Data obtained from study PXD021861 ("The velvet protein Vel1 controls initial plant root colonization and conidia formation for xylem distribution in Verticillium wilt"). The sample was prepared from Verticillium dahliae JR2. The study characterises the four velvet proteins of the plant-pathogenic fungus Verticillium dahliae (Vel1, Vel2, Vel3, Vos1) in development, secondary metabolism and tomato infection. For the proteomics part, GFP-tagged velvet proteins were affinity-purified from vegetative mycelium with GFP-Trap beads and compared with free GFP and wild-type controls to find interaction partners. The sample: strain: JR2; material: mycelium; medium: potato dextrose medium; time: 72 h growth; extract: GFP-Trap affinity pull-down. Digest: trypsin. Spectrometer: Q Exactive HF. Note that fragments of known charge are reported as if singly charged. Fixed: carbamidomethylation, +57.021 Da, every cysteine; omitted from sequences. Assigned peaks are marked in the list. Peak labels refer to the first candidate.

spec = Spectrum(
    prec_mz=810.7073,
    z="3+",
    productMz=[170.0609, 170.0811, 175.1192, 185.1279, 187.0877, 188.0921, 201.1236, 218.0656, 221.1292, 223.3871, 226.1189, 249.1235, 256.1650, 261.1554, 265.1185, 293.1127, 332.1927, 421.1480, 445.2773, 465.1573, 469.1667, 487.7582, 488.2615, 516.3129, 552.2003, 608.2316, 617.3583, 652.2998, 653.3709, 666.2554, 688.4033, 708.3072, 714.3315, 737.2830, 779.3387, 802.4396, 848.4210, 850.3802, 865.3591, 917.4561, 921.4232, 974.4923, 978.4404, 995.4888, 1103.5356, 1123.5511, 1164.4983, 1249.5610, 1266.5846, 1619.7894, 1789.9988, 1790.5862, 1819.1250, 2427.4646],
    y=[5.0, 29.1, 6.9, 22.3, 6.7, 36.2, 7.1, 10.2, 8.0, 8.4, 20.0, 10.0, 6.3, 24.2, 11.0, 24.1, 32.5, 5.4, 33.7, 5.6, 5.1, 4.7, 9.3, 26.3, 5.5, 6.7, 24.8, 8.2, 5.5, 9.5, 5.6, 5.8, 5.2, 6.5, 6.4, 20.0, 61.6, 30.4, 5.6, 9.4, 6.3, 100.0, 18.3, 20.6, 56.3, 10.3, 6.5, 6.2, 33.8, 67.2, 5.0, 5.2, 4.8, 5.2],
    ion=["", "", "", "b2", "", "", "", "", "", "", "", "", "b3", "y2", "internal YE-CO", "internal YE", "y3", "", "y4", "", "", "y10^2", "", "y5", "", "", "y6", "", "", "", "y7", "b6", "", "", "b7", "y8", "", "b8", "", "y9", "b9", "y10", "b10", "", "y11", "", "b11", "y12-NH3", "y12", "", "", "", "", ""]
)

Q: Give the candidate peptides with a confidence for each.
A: ALACYEAAAGWYEGDNATALANK
Probability: 99%

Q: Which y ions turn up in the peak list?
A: y2, y3, y4, y5, y6, y7, y8, y9, y10, y11 and y12.

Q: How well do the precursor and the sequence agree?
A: Compared with the calculated m/z (810.7059), the error amounts to +1.8 ppm.

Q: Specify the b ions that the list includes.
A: b2, b3, b6, b7, b8, b9, b10 and b11.

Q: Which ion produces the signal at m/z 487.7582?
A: What appears at m/z 487.7582 is y10^2, namely the last 10 residues (GDNATALANK), charge 2+.